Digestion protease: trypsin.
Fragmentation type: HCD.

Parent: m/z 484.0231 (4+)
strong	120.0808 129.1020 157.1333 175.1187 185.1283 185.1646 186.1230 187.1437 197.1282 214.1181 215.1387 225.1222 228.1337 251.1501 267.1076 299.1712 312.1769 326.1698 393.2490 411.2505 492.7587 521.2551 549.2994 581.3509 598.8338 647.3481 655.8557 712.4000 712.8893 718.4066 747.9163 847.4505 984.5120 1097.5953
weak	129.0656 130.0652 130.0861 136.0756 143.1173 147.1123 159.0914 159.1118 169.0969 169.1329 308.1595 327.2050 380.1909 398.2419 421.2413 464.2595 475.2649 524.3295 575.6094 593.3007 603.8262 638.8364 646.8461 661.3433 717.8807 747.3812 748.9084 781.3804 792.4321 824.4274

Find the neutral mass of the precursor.
By the relation M = (m/z − 1.00728) × 4, M is 1932.063 Da.

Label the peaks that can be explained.
157.1333: internal IA-CO
175.1187: y1
185.1283: internal IA
186.1230: internal NV-CO
187.1437: internal IT-CO
197.1282: a2
214.1181: internal NV
215.1387: internal IT
225.1222: b2
228.1337: internal IN
251.1501: internal LH
267.1076: internal HE
299.1712: internal AIN
308.1595: b3-H2O
312.1769: y2
326.1698: b3
380.1909: internal LHE
398.2419: internal AINV
421.2413: b4-H2O
464.2595: internal NVLH
475.2649: y12³⁺
492.7587: y8²⁺
524.3295: y4
549.2994: y9²⁺
581.3509: y5
598.8338: y10²⁺
646.8461: y11-H2O²⁺
647.3481: y11-NH3²⁺
655.8557: y11²⁺
712.4000: y12²⁺
718.4066: y6
747.9163: y13²⁺
847.4505: y7
984.5120: y8
1097.5953: y9

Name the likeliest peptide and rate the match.
* [-17.0265]-QITIAINVLHEHGIVHR (0.99)

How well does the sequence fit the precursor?
The error is -3.1 ppm, given a calculated m/z of 484.0246.

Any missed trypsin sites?
Missed sites: 0.